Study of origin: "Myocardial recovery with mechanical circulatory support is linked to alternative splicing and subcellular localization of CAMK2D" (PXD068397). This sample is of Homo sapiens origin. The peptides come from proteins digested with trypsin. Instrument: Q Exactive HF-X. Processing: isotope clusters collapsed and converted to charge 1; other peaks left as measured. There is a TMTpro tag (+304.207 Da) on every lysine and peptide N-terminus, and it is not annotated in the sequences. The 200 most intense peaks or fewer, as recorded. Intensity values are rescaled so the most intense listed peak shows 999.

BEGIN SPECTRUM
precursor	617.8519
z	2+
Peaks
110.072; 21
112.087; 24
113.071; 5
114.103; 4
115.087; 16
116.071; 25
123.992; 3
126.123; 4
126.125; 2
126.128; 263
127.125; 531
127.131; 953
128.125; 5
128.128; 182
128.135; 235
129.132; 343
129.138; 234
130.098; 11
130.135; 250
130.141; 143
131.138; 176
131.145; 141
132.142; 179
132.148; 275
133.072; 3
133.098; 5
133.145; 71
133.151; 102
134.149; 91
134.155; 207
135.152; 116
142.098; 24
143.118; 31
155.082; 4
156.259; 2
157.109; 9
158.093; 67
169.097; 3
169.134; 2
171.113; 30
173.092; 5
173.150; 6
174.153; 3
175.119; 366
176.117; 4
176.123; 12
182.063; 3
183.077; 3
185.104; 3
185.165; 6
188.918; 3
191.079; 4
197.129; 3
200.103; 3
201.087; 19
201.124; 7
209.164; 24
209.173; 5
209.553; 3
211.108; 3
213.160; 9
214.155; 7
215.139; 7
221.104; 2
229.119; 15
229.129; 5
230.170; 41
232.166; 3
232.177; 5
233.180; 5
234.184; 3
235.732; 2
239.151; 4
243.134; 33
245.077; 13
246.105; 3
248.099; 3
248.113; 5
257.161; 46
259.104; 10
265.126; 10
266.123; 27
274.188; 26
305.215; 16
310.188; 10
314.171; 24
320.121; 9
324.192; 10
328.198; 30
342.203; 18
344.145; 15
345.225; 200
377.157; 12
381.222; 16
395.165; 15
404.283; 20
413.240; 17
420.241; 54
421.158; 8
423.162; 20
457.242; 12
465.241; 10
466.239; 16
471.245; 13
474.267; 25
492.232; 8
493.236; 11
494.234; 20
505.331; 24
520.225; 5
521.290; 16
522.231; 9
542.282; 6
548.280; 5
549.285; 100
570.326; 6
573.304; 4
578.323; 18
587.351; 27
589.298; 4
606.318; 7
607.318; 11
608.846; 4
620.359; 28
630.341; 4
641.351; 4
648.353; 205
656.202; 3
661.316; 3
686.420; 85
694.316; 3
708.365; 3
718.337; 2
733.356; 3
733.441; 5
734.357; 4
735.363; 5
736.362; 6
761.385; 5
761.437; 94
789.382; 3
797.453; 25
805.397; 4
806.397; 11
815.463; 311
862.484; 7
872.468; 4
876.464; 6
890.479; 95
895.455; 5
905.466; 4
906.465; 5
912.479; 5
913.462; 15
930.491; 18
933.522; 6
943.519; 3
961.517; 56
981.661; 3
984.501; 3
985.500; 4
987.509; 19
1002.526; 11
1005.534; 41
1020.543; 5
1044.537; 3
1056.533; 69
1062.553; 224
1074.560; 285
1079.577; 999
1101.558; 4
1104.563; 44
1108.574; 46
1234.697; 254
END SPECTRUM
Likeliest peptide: DEVIEAVR (prob. 0.99)
Calculated monoisotopic mass: 1233.6890 Da
Precursor mass error: +0.2 ppm
Bonds covered: 7 of 7
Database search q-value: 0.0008
From protein: Collagen alpha-1(XIV) chain (COL14A1, Q05707)
Position in protein: 219-226
Neutral mass: 1233.689 Da
Annotation: 112.087 imm(R-17) | 126.123 reporter | 126.125 reporter | 126.128 reporter | 127.125 reporter | 127.131 reporter | 128.125 reporter | 128.128 reporter | 128.135 reporter | 129.132 reporter | 129.138 reporter | 130.135 reporter | 130.141 reporter | 131.138 reporter | 131.145 reporter | 132.142 reporter | 132.148 reporter | 133.145 reporter | 133.151 reporter | 134.149 reporter | 134.155 reporter | 135.152 reporter | 143.118 internal AV-28 | 157.109 y1-18 | 158.093 y1-17 | 171.113 internal AV | 173.092 internal EA-28 | 175.119 y1 | 176.123 y1 M+1 | 183.077 internal EA-18 | 185.165 internal VI-28 | 201.087 internal EA | 201.124 internal EV-28 | 211.108 internal EV-18 | 213.160 internal VI | 215.139 internal IE-28 | 229.119 internal EV | 243.134 internal IE | 257.161 y2-17 | 274.188 y2 | 305.215 tag ion | 314.171 internal IEA | 324.192 internal EVI-18 | 328.198 y3-17 | 342.203 internal EVI | 345.225 y3 | 413.240 internal VIEA | 420.241 b1 | 457.242 y4-17 | 471.245 internal EVIE | 474.267 y4 | 521.290 a2 | 549.285 b2 | 570.326 y5-17 | 587.351 y5 | 608.846 precursor-18^2+ | 620.359 a3 | 630.341 b3-18 | 648.353 b3 | 686.420 y6 | 733.441 a4 | 761.437 b4 | 797.453 y7-18 | 815.463 y7 | 862.484 a5 | 872.468 b5-18 | 890.479 b5 | 933.522 a6 | 961.517 b6 | 1234.697 precursor